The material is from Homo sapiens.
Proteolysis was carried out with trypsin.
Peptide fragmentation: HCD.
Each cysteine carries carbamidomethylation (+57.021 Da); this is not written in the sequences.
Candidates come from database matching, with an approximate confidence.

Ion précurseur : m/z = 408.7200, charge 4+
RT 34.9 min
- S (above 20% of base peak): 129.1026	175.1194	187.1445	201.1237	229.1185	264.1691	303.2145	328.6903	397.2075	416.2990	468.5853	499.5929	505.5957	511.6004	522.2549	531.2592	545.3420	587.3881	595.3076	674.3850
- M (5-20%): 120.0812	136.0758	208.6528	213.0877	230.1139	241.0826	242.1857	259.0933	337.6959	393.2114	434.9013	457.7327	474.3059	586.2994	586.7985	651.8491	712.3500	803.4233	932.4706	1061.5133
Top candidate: VETLKEEEEELKR (prob. 0.99)
Modifications: none
Formula: C69H118N18O27
Theoretical neutral mass: 1630.8414 Da
Cleavages seen: 12 of 12
Stretches of unproven order: none
Annotated peaks: [(595.3076, "y9(2+)"), (201.1237, "a2"), (468.5853, "y11(3+)"), (175.1194, "y1"), (416.2990, "y3"), (545.3420, "y4"), (303.2145, "y2"), (522.2549, "y8-H2O(2+)"), (229.1185, "b2"), (511.6004, "y12(3+)"), (531.2592, "y8(2+)"), (674.3850, "y5"), (328.6903, "y5-H2O(2+)"), (397.2075, "y9(3+)"), (264.1691, "y4-H2O(2+)"), (651.8491, "y10(2+)"), (1061.5133, "y8"), (208.6528, "y3(2+)"), (337.6959, "y5(2+)"), (803.4233, "y6"), (434.9013, "y10(3+)"), (932.4706, "y7"), (586.7985, "y9-NH3(2+)"), (393.2114, "y6-H2O(2+)"), (457.7327, "y7-H2O(2+)"), (586.2994, "y9-H2O(2+)"), (242.1857, "int(LK)"), (241.0826, "int(EE-H2O)"), (259.0933, "int(EE)")]